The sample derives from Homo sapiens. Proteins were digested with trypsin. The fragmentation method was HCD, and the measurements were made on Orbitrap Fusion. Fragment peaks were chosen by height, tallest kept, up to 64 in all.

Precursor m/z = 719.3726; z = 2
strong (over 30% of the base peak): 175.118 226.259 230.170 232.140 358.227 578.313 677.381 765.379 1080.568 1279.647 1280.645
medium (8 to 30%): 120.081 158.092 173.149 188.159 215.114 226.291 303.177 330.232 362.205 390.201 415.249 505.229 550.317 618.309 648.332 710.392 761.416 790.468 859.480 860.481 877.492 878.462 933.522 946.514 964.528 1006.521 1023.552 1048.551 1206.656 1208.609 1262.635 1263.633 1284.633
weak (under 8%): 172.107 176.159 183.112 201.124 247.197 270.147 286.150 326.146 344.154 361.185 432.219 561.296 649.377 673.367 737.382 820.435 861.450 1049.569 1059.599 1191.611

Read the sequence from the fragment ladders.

Precursor neutral mass is 1436.731 Da (m/z 719.3726, charge state 2+).

Stepping through the y ions from the C-terminus, beginning from water plus a proton (19.018):
y1 175.118: +156.100 = R
y? 303.177: +128.059 = a gap consistent with Q, or A + G
y? 432.219: +129.042 = E
y? 673.367: +241.148 = a gap consistent with L/I + Q
y? 820.435: +147.068 = F
y? 933.522: +113.087 = L/I
y? 1048.551: +115.029 = D
The gap from the last y ion to the whole peptide (MH+) is 389.19, which corresponds to C(+57.02) with the terminal +229.16

The b series goes from the N-terminus, and its starting value is a proton (1.007):
b1 390.201: +389.194 = C(+57.02) with the terminal +229.16
b2 505.229: +115.028 = D
b3 618.309: +113.080 = L/I
b4 765.379: +147.070 = F
b5 878.462: +113.083 = L/I
b6 1006.521: +128.059 = Q
b? 1263.633: +257.112 = a gap consistent with A + W, or E + Q
The last b ion falls 156.09 short of MH+ minus water, which corresponds to R

Putting the steps together: (tmt)-C(cam)DLFLQE[gap 128.059]R. This is not a full sequence. Any L could be I.

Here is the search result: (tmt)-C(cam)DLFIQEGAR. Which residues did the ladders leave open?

128.059: GA, 128.059 by calculation
Peptide mass: 1436.728 Da (calculated).

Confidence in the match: 0.99
Matched peaks: 175.12 (y1); 303.18 (y3); 432.22 (y4); 673.37 (y6); 820.44 (y7); 933.52 (y8); 1048.55 (y9); 390.20 (b1); 505.23 (b2); 618.31 (b3); 765.38 (b4); 878.46 (b5); 1006.52 (b6); 1263.63 (b9); 158.09 (y1-NH3); 286.15 (y3-NH3); 362.21 (a1); 737.38 (a4); 120.08 (F immonium); 230.17 (whole tag)